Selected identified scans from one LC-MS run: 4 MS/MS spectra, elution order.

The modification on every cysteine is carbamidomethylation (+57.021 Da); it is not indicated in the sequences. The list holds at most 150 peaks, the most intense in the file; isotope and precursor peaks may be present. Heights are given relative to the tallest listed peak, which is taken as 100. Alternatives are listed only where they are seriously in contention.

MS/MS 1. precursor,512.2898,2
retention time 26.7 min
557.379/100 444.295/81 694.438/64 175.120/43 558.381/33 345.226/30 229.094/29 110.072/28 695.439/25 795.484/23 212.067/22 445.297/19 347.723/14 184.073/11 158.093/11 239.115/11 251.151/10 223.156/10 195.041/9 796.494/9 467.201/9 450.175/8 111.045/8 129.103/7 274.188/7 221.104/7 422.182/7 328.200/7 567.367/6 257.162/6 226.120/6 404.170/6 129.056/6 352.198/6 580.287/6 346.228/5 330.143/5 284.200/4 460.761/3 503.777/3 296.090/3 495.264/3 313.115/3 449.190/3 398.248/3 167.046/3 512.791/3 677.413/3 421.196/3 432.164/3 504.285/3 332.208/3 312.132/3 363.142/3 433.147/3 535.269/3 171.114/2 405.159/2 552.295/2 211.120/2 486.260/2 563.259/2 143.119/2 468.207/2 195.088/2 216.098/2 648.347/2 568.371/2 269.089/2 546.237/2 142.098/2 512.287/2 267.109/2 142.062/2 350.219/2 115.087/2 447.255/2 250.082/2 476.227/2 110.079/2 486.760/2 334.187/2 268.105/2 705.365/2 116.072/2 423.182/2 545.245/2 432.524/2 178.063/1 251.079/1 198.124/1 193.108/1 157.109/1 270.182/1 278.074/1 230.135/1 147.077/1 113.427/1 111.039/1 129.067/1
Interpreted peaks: 175.120: y1 +R | 274.188: y2 +V | 345.226: y3 +A | 444.295: y4 +V | 557.379: y5 +I | 694.438: y6 +H | 347.723: y6^2 | 795.484: y7 +T | 398.248: y7^2 | 229.094: b2 +NN | 330.143: b3 +T | 467.201: b4 +H | 580.287: b5 +I | 157.109: y1-18 | 158.093: y1-17 | 257.162: y2-17 | 328.200: y3-17 | 677.413: y6-17 | 212.067: b2-17 | 312.132: b3-18 | 313.115: b3-17 | 449.190: b4-18 | 450.175: b4-17 | 563.259: b5-17 | 552.295: a5 | 503.777: precursor-17^2 | 512.287: precursor^2 | 143.119: internal-VA-28 | 171.114: internal-VA | 211.120: internal-TH-28 | 216.098: internal-NT | 221.104: internal-TH-18 | 223.156: internal-HI-28 | 239.115: internal-TH | 251.151: internal-HI | 270.182: internal-VAV | 284.200: internal-IVA | 334.187: internal-THI-18 | 350.219: internal-HIV | 352.198: internal-THI | 110.072: imm(H) | 346.228: y3+i | 445.297: y4+i | 468.207: b4+i | 558.381: y5+i | 695.439: y6+i | 796.494: y7+i
Proposed sequence: NNTHIVAVR, 99%
Monoisotopic mass: 1022.5621 Da | Precursor error: +2.9 ppm | Cleavages seen: 7 of 8 | Source protein: RING-type E3 ubiquitin-protein ligase PPIL2 (PPIL2, Q13356)

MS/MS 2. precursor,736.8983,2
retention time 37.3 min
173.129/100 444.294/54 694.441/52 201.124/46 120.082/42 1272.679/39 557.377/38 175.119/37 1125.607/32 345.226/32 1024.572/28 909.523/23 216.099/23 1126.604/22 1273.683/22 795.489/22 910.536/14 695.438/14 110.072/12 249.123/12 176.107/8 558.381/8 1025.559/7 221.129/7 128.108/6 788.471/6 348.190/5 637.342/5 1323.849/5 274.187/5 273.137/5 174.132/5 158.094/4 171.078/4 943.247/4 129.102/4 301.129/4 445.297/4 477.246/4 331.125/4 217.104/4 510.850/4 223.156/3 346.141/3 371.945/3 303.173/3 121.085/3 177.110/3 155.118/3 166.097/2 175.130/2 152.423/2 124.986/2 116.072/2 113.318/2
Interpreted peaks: 175.119: y1 +R | 274.187: y2 +V | 345.226: y3 +A | 444.294: y4 +V | 557.377: y5 +I | 694.441: y6 +H | 795.489: y7 +T | 909.523: y8 +N | 1024.572: y9 +N(deam) | 1125.607: y10 +T | 1272.679: y11 +F | 201.124: b2 +TV | 348.190: b3 +F | 158.094: y1-17 | 173.129: a2 | 216.099: internal-NT | 221.129: internal-FT-28 | 249.123: internal-FT | 331.125: internal-TN(deam)N | 110.072: imm(H) | 120.082: imm(F) | 121.085: imm(F)+i | 174.132: a2+i | 217.104: internal-NT+i | 445.297: y4+i | 558.381: y5+i | 1126.604: y10+i | 1273.683: y11+i
Proposed sequence: TVFTN(deam)NTHIVAVR, 98%
Monoisotopic mass: 1471.7783 Da | Precursor error: +2.5 ppm | Cleavages seen: 11 of 12 | Source protein: RING-type E3 ubiquitin-protein ligase PPIL2 (PPIL2, Q13356)

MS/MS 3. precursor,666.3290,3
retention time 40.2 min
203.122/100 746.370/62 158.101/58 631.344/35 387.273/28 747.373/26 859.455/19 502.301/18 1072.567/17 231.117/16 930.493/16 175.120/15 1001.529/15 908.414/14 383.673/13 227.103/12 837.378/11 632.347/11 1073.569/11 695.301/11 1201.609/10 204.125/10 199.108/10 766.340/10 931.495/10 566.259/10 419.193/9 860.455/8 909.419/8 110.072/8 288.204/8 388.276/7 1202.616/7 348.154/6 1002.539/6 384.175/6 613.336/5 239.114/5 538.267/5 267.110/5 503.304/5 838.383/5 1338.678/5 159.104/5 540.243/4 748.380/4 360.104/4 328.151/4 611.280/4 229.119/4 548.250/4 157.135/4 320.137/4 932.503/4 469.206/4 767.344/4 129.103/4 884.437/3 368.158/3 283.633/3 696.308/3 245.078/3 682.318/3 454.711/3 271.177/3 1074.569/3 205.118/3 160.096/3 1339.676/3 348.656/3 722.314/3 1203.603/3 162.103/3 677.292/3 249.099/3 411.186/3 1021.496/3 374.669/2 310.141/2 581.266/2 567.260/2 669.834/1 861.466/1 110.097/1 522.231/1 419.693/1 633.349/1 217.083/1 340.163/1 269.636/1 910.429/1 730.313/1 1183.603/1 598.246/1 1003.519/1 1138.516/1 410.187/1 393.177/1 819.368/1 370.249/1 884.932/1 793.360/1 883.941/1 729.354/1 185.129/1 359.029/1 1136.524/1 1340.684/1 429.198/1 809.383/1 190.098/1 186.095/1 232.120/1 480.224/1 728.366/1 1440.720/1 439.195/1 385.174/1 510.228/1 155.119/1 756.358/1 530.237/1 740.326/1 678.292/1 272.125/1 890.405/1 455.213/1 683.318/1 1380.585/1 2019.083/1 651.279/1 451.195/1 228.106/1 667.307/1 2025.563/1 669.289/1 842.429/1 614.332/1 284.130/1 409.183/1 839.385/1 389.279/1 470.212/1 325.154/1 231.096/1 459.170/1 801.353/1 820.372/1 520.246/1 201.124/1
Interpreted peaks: 175.120: y1 +R | 288.204: y2 +L | 387.273: y3 +V | 502.301: y4 +D | 631.344: y5 +E | 746.370: y6 +D | 859.455: y7 +I | 930.493: y8 +A | 1001.529: y9 +A | 1072.567: y10 +A | 1201.609: y11 +E | 1338.678: y12 +H | 669.834: y12^2 | 883.941: y16^2 | 231.117: b2 +MV | 1138.516: b11 | 271.177: y2-17 | 370.249: y3-17 | 613.336: y5-18 | 728.366: y6-18 | 842.429: y7-17 | 1183.603: y11-18 | 203.122: a2 | 157.135: internal-AI-28 | 185.129: internal-AI | 199.108: internal-PE-28 | 201.124: internal-ID-28 | 217.083: internal-DE-28 | 227.103: internal-PE | 229.119: internal-ID | 239.114: internal-TH | 245.078: internal-DE | 249.099: internal-HE-18 | 267.110: internal-HE | 272.125: internal-EAA | 310.141: internal-PET-18 | 328.151: internal-PET | 340.163: internal-TTH | 360.104: internal-DED | 368.158: internal-THE | 409.183: internal-HEAA | 429.198: internal-PETT | 439.195: internal-THEA | 469.206: internal-ETTH | 566.259: internal-PETTH | 695.301: internal-PETTHE | 110.072: imm(H) | 204.125: a2+i | 228.106: internal-PE+i | 232.120: b2+i | 388.276: y3+i | 389.279: y3+2i | 470.212: internal-ETTH+i | 503.304: y4+i | 567.260: internal-PETTH+i | 632.347: y5+i | 633.349: y5+2i | 696.308: internal-PETTHE+i | 747.373: y6+i | 748.380: y6+2i | 860.455: y7+i | 861.466: y7+2i | 931.495: y8+i | 932.503: y8+2i | 1002.539: y9+i | 1073.569: y10+i | 1074.569: y10+2i | 1202.616: y11+i | 1339.676: y12+i | 1340.684: y12+2i
Proposed sequence: MVPETTHEAAAIDEDVLR, 99%
Monoisotopic mass: 1995.9572 Da | Precursor error: +4.0 ppm | Cleavages seen: 13 of 17 | Source protein: RING-type E3 ubiquitin-protein ligase PPIL2 (PPIL2, Q13356)

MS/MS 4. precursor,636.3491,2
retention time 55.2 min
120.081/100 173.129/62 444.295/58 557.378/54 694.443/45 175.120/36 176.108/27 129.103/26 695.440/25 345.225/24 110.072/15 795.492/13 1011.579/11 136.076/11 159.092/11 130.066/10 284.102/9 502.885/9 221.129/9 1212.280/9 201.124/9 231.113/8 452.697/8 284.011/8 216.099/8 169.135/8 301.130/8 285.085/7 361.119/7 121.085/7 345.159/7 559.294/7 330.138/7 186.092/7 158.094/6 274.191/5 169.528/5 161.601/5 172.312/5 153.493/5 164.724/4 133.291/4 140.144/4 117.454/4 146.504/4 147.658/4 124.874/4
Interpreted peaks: 175.120: y1 +R | 274.191: y2 +V | 345.225: y3 +A | 444.295: y4 +V | 557.378: y5 +I | 694.443: y6 +H | 795.492: y7 +T | 158.094: y1-17 | 231.113: b2-18 | 345.159: b3-18 | 221.129: a2 | 216.099: internal-TN | 110.072: imm(H) | 120.081: imm(F) | 121.085: imm(F)+i
Proposed sequence: FTNNTHIVAVR, 99%
Monoisotopic mass: 1270.6782 Da | Precursor error: +4.3 ppm | Cleavages seen: 7 of 10 | Source protein: RING-type E3 ubiquitin-protein ligase PPIL2 (PPIL2, Q13356)

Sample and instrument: In terms of species, the sample is from Homo sapiens. Fragmentation method: HCD.